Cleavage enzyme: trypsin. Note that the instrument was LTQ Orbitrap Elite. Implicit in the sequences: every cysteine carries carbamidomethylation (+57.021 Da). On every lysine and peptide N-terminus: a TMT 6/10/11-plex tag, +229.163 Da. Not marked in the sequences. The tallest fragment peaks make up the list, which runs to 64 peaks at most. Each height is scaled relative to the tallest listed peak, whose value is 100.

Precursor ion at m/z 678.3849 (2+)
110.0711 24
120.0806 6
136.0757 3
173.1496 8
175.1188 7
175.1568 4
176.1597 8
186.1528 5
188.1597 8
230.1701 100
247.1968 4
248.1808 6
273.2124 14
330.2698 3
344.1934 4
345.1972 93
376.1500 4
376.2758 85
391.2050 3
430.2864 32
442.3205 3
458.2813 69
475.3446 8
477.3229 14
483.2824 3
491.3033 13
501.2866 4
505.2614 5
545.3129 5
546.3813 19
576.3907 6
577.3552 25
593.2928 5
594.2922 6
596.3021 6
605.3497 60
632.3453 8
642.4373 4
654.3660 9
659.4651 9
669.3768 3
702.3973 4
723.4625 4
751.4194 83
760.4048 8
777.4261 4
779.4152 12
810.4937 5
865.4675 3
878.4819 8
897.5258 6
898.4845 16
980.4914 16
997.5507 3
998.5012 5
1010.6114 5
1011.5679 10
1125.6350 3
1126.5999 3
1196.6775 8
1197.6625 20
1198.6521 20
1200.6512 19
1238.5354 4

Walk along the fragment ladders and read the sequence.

The precursor, m/z 678.3849 with charge state 2+, has neutral mass 1354.755 Da.

The y ladder begins at 19.018 (water plus a proton) and is read from the C-terminus:
y1 376.2758: +357.2580 = K(+229.16)
y2 491.3033: +115.0275 = D
y3 654.3660: +163.0627 = Y
y4 751.4194: +97.0534 = P
y5 898.4845: +147.0651 = F
y6 1011.5679: +113.0834 = L/I
MH+ minus the last y ion: 344.19 = D with the terminal +229.16

b ions in order from the N-terminus, measured from a proton (1.007):
b1 345.1972: +344.1899 = D with the terminal +229.16
b2 458.2813: +113.0841 = L/I
b3 605.3497: +147.0684 = F
b4 702.3973: +97.0476 = P
b5 865.4675: +163.0702 = Y
b6 980.4914: +115.0239 = D
Spacing between the final b ion and MH+ minus water: 357.26 = K(+229.16)

Peptide: DLFPYDK | calculated mass: 1354.754 Da. The masses do not tell L from I, so that choice is not read from the ladders.

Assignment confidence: very strong
Ions assigned: 376.2758 is y1+, 491.3033 is y2+, 654.3660 is y3+, 751.4194 is y4+, 898.4845 is y5+, 1011.5679 is y6+, 345.1972 is b1+, 458.2813 is b2+, 605.3497 is b3+, 702.3973 is b4+, 865.4675 is b5+, 980.4914 is b6+, 430.2864 is a2+, 577.3552 is a3+, 669.3768 is prec-H2O++, 376.1500 is int PYD, 120.0806 is imm. F, 136.0757 is imm. Y, 230.1701 is whole tag